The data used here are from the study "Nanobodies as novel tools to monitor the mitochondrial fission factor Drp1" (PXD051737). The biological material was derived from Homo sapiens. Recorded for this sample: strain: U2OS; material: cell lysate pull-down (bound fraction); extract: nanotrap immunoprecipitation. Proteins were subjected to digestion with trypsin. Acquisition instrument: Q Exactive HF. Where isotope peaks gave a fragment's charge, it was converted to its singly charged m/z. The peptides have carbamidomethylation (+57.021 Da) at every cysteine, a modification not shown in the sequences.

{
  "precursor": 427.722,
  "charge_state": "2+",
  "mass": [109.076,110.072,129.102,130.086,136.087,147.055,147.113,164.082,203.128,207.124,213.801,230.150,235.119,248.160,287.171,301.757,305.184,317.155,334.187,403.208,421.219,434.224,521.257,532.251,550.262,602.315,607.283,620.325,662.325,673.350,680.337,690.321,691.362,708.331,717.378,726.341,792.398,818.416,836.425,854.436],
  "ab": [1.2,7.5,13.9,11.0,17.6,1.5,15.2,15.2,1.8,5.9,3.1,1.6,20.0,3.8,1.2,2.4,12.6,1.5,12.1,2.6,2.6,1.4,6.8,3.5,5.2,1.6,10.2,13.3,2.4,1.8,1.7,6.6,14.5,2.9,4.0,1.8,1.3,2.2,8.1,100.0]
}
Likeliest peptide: (+26.02)-HAVSEGTK
Probability: 0.70
Peak identities: precursor 854.436 | b2 235.119 | a1 136.087 | y1 147.113 | b1 164.082 | y7 691.362 | y1-H2O 129.102 | y6 620.325 | y3 305.184 | b3 334.187 | y1-NH3 130.086 | b6 607.283 | immonium H 110.072 | y5 521.257 | b7-H2O 690.321 | a2 207.124 | b5 550.262 | y2 248.160 | b5-H2O 532.251 | b7 708.331 | b4 421.219 | b4-H2O 403.208 | y7-H2O 673.350 | a7 680.337 | y6-H2O 602.315 | y2-H2O 230.150 | y4 434.224 | y3-H2O 287.171